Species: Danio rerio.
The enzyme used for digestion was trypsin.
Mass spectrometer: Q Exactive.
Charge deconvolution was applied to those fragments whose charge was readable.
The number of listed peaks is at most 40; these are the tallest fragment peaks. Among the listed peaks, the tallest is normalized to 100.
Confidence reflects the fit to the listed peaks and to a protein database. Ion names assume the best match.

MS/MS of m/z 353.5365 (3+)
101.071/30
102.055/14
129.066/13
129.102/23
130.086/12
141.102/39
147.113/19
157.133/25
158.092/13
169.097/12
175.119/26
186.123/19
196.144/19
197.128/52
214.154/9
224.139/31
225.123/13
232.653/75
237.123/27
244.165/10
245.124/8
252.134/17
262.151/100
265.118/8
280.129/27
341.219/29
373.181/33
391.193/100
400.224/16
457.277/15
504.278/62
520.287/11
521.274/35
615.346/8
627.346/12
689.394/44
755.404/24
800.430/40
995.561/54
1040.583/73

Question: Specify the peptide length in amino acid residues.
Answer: Residues: 8.

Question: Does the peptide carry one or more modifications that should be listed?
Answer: Modified: yes (carbamidomethylation on K4).

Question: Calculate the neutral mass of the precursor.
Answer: 1057.588 Da, obtained as 3 × (m/z − 1.00728).

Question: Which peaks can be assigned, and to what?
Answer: {"y1 +R": 175.119, "y2 +S": 262.151, "y3 +E": 391.193, "y4 +L": 504.278, "y5 +K[Carbamidomethyl]": 689.394, "y1-NH3": 158.092, "y2-NH3": 245.124, "y3-H2O": 373.181, "y6-NH3": 800.430, "y6-H2O²⁺": 400.224, "b2-H2O": 224.139, "b2-NH3": 225.123, "a1": 101.071, "a2": 214.154, "E immonium": 102.055}

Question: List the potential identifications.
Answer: QLQK[Carbamidomethyl]LESR [very likely]

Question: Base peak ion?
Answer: The m/z 391.193 peak is y3, meaning the last 3 residues (ESR), charge 1+.

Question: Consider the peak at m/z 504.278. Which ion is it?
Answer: The m/z 504.278 peak is y4, meaning the last 4 residues (LESR), charge 1+.